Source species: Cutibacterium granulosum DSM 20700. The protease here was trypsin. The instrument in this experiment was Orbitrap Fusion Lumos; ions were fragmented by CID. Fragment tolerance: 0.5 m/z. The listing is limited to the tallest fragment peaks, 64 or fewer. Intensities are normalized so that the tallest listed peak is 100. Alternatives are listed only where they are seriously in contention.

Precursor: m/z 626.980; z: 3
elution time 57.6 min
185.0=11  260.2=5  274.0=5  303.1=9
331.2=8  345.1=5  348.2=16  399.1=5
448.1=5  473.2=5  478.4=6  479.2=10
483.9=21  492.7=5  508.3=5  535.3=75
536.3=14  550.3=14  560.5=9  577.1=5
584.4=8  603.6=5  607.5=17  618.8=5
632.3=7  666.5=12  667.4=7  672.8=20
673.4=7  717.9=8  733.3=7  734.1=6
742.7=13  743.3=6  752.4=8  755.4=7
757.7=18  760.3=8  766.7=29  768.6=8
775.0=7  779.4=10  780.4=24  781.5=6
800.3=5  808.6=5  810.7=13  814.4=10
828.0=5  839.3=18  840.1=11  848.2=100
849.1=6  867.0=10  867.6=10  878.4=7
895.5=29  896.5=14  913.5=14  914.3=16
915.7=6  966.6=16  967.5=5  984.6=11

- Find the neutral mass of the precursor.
  Multiplying (m/z − 1.00728) by 3 gives a neutral mass of 1877.918 Da.

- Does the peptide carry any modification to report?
  None.

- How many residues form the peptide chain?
  It has 17 residues.

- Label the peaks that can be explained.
  260.2 [y2]; 331.2 [y3]; 478.4 [y4]; 535.3 [y5]; 666.5 [y6]; 780.4 [y7]; 895.5 [y8]; 717.9 [y13^2]; 479.2 [y13^3]; 766.7 [y14^2]; 848.2 [y15^2]; 348.2 [b3]; 814.4 [b7]; 913.5 [b8]; 984.6 [b9]; 492.7 [b9^2]; 550.3 [b10^2]; 607.5 [b11^2]; 672.8 [b12^2]; 775.0 [b14^2]; 810.7 [b15^2]; 867.0 [b16^2]; 878.4 [y8-NH3]; 483.9 [y9^2 or b9-H2O^2]; 966.6 [y9 or b9-H2O]; 536.3 [y5 M+1]; 781.5 [y7 M+1]; 896.5 [y8 M+1]

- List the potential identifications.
  ALYPHMTVADNMGFALK
Confidence in the match: 99%

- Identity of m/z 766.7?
  The ion y14^2 gives the peak at m/z 766.7; it corresponds to the last 14 residues (PHMTVADNMGFALK), charge 2+.